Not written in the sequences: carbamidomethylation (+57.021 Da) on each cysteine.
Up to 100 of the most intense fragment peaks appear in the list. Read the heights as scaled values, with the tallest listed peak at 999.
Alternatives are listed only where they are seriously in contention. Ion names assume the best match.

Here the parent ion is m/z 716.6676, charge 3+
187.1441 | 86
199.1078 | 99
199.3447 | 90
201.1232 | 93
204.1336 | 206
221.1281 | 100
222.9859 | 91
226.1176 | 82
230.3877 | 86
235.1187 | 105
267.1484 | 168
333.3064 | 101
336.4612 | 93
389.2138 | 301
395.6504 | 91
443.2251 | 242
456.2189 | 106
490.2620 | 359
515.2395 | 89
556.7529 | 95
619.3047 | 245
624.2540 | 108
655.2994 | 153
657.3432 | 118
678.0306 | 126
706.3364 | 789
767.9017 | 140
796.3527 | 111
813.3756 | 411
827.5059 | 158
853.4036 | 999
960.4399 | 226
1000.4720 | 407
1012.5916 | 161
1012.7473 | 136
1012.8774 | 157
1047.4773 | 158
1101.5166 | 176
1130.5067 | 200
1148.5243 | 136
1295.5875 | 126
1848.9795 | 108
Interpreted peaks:
204.13 → y2
389.21 → y4
490.26 → y5
619.30 → y6
706.34 → y7
853.40 → y8
1000.47 → y9
1101.52 → y10
443.23 → b4
655.30 → b6
813.38 → b8
960.44 → b9
1047.48 → b10
1148.52 → b11
1295.59 → b12
226.12 → b2-17
796.35 → b8-17
515.24 → b10-18^2+
1130.51 → b11-18
Suggested sequence: KNAEPDTGFSTFFSETGQGK
Confidence in the match: confident
Not ruled out: none
Formula: C94H138N24O34
Mass error: +0.1 ppm
Bond coverage: 12 of 19
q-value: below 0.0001

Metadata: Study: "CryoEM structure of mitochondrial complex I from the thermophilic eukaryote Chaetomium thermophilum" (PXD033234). This sample is of Thermochaetoides thermophila origin. The sample: material: purified mitochondrial complex I. Proteins were digested with trypsin. Instrument: Orbitrap Fusion Lumos; fragmentation: HCD.